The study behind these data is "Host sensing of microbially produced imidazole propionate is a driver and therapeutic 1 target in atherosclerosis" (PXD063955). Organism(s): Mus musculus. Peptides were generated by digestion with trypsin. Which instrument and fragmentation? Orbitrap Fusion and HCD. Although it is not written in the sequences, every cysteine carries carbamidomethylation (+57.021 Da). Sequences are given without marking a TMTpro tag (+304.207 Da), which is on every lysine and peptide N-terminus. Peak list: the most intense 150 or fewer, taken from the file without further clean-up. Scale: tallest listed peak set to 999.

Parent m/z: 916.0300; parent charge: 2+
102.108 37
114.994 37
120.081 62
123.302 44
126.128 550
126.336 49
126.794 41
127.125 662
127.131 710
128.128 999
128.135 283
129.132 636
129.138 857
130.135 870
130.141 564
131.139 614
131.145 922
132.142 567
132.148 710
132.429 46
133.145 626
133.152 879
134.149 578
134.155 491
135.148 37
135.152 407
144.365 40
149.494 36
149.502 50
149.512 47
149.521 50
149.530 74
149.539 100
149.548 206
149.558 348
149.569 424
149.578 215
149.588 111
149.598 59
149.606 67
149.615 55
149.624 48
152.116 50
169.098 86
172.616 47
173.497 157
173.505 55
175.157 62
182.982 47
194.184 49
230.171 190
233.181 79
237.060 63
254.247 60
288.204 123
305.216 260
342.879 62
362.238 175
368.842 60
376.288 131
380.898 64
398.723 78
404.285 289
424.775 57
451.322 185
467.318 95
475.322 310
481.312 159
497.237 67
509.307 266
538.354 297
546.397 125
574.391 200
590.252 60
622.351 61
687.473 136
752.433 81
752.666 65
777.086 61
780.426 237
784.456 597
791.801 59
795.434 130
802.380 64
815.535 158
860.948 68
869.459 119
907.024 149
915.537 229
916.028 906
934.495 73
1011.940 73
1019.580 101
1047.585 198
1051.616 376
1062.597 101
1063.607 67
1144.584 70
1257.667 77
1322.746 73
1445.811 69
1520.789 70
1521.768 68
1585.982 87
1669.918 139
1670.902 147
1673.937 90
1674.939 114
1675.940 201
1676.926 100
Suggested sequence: VAVIQFSEDSK, probability 99%
Modified residues: only the fixed ones | Formula: C70[13C]14H137N15[15N]4O25 | Theoretical neutral mass: 1830.0384 Da | Mass error: +3.8 ppm | Explained intensity: 65% | Cleavages seen: 8 of 10 | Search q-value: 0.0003 | Organism: Mus musculus | Residues the ladder does not order: S7-D9
What each peak is: immonium F at 120.081, reporter ion at 126.128, reporter ion at 127.125, reporter ion at 127.131, reporter ion at 128.128, reporter ion at 128.135, reporter ion at 129.132, reporter ion at 129.138, reporter ion at 130.135, reporter ion at 130.141, reporter ion at 131.139, reporter ion at 131.145, reporter ion at 132.142, reporter ion at 132.148, reporter ion at 133.145, reporter ion at 133.152, reporter ion at 134.149, reporter ion at 134.155, reporter ion at 135.148, reporter ion at 135.152, cleaved tag at 305.216, a1+ at 376.288, b1+ at 404.285, y1+ at 451.322, b2+ at 475.322, y2+ at 538.354, a3+ at 546.397, b3+ at 574.391, b4+ at 687.473, b5+ at 815.535, y5+ at 869.459, parent-H2O++ at 907.024, parent++ at 916.028, y7+ at 1144.584, y8+ at 1257.667